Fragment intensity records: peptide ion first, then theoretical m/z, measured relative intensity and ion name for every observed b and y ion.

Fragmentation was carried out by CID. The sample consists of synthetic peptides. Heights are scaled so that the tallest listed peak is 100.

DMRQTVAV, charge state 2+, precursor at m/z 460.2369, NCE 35
802.388;44 b7
731.350;86 b6
673.399;5 y6
632.282;6 b5
531.234;2 b4
517.298;2 y5
403.176;4 b3
401.697;100 b7++
389.239;3 y4
366.179;11 b6++
288.192;3 y3
247.075;2 b2
189.123;38 y2

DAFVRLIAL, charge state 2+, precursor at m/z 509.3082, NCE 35
886.515;24 b8
831.545;8 y7
815.477;100 b7
702.393;6 b6
684.477;10 y6
589.309;5 b5
585.408;12 y5
443.761;72 b8++
433.208;8 b4
429.307;4 y4
416.276;16 y7++
408.242;16 b7++
351.700;2 b6++
334.140;4 b3
316.223;2 y3
203.139;44 y2
187.071;2 b2

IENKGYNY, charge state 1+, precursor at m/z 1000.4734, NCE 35
887.389;8 y7
819.400;68 b7
758.347;100 y6
705.357;89 b6
644.304;39 y5
542.293;19 b5
516.209;1 y4
485.272;23 b4
357.177;8 b3

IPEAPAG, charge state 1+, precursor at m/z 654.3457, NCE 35
579.314;38 b6
541.262;41 y6
508.277;6 b5
444.209;3 y5
411.224;100 b4
340.187;13 b3
315.166;14 y4
244.129;33 y3
211.144;13 b2

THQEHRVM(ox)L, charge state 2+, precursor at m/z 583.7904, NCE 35
928.467;100 y7
888.443;18 b7
800.408;38 y6
789.375;13 b6
671.366;43 y5
633.274;14 b5
534.307;27 y4
533.267;39 y8++
518.243;62 b8++
496.215;22 b4
464.737;7 y7++
444.725;16 b7++
395.191;6 b6++
378.206;7 y3
367.172;19 b3
279.137;9 y2
239.114;65 b2

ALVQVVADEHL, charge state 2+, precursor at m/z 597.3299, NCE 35
1062.558;3 b10
1009.531;18 y9
925.499;6 b9
910.463;46 y8
796.456;9 b8
782.404;68 y7
683.336;100 y6
681.429;34 b7
610.392;27 b6
584.267;55 y5
561.811;7 y10++
531.783;76 b10++
513.230;48 y4
511.324;57 b5
505.269;61 y9++
455.735;10 y8++
412.255;14 b4
398.203;12 y3
391.706;1 y7++
342.172;2 y6++
284.197;15 b3
269.161;8 y2
185.128;7 b2

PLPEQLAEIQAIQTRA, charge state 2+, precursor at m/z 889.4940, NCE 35
1567.844;8 y14
1470.791;1 y13
1341.749;7 y12
1213.690;11 y11
1119.604;8 b10
1100.606;27 y10
1029.569;22 y9
991.546;12 b9
900.526;17 y8
878.462;4 b8
844.970;41 b15++
840.968;10 y15++
787.442;33 y7
784.426;100 y14++
749.419;6 b7
678.382;9 b6
671.378;5 y12++
659.383;15 y6
565.298;2 b5
437.239;2 b4

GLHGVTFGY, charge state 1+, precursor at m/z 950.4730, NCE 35
780.367;81 y7
769.399;69 b8
712.378;100 b7
643.309;7 y6
586.287;2 y5
565.309;38 b6
487.219;2 y4
464.262;56 b5
386.171;3 y3
365.193;15 b4
308.172;8 b3

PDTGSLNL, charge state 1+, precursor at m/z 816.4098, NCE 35
719.357;5 y7
685.315;100 b7
604.330;17 y6
571.272;29 b6
503.282;3 y5
458.188;9 b5
446.261;1 y4
371.156;6 b4
359.229;3 y3
314.135;7 b3
246.145;2 y2

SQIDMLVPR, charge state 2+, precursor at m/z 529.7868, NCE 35
884.455;5 b8
843.476;88 y7
787.402;80 b7
730.392;66 y6
688.333;41 b6
615.365;15 y5
575.249;13 b5
486.271;8 y8++
484.324;28 y4
444.209;14 b4
422.241;6 y7++
371.240;59 y3
329.182;23 b3
272.172;100 y2
242.666;3 y4++
216.098;47 b2
175.119;8 y1

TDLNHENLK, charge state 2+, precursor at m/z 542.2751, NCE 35
937.437;18 b8
867.468;11 y7
824.353;6 b7
754.384;21 y6
710.310;8 b6
640.341;24 y5
581.268;7 b5
503.282;13 y4
491.751;14 y8++
469.222;3 b8++
444.209;3 b4
434.238;100 y7++
412.680;1 b7++
377.696;7 y6++
374.240;8 y3
330.166;3 b3
320.674;4 y5++
260.197;2 y2
217.082;6 b2

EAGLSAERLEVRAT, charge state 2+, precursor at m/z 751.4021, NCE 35
1155.600;9 b11
1056.532;65 b10
973.543;2 y8
927.489;9 b9
844.500;9 y7
814.405;11 b8
691.873;91 b13++
688.399;21 y6
686.881;100 y13++
658.304;7 b7
656.354;58 b12++
651.362;11 y12++
622.852;11 y11++
578.304;11 b11++
575.315;19 y5
566.309;11 y10++
529.262;4 b6
522.793;5 y9++
487.275;4 y8++
464.248;4 b9++
446.272;56 y4
422.754;11 y7++
407.706;2 b8++
371.193;5 b4
347.204;4 y3
258.108;5 b3

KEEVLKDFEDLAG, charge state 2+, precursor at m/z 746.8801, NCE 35
1364.658;9 y12
1346.684;2 b11
1235.615;7 y11
1233.600;10 b10
1118.573;9 b9
1106.573;5 y10
1007.504;9 y9
989.530;7 b8
894.420;11 y8
842.462;12 b7
727.435;14 b6
709.364;100 b12++
682.833;1 y12++
673.846;59 b11++
651.298;9 y6
617.304;28 b10++
599.340;37 b5
559.790;7 b9++
504.230;1 y5
486.256;10 b4
387.187;3 b3
260.160;2 y3
258.145;3 b2

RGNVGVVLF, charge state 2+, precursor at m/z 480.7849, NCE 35
795.484;46 b8
682.399;66 b7
583.331;22 b6
534.329;1 y5
427.241;1 b4
398.245;100 b8++
378.239;11 y3
341.703;30 b7++
328.173;1 b3
279.170;29 y2
166.086;20 y1